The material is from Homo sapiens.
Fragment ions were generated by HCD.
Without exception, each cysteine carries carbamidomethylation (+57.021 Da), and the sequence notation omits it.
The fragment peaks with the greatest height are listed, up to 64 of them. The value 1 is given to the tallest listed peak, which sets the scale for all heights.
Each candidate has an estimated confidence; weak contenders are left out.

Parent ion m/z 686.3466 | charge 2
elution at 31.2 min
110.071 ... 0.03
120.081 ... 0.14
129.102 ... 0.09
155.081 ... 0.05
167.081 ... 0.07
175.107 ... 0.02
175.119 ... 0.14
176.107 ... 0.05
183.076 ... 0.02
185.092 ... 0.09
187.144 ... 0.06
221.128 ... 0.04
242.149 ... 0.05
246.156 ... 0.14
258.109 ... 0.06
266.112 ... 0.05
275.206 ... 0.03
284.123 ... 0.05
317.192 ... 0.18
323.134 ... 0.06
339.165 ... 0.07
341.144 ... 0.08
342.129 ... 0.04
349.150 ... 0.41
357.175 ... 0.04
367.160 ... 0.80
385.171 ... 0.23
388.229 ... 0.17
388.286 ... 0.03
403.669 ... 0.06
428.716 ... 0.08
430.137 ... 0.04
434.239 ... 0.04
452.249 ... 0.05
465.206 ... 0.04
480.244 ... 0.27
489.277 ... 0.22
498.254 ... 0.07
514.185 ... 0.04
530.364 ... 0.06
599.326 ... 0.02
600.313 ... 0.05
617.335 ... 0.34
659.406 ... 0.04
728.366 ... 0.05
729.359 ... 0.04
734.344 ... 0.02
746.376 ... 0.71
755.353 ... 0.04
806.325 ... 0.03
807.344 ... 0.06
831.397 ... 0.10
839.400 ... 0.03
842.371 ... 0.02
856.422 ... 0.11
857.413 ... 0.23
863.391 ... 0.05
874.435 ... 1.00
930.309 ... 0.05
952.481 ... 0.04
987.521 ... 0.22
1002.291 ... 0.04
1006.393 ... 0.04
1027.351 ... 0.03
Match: [Gln->pyro-Glu]-QATTLQEQTAAAR, almost certain
Mods: cyclisation to pyroglutamate on the N-terminus
Formula: C56H94N18O22
Precursor error: -0.3 ppm
Measured neutral mass: 1370.679 Da
Peak labels: 175.12 (y1); 246.16 (y2); 317.19 (y3); 388.23 (y4); 489.28 (y5); 617.34 (y6); 746.38 (y7); 874.44 (y8); 987.52 (y9); 183.08 (b2); 284.12 (b3); 385.17 (b4); 498.25 (b5); 755.35 (b7); 599.33 (y6-H2O); 600.31 (y6-NH3); 728.37 (y7-H2O); 856.42 (y8-H2O); 857.41 (y8-NH3); 428.72 (y8-H2O++); 266.11 (b3-H2O); 367.16 (b4-H2O); 480.24 (b5-H2O); 155.08 (a2); 357.18 (a4); 242.15 (internal-LQ); 258.11 (internal-QE)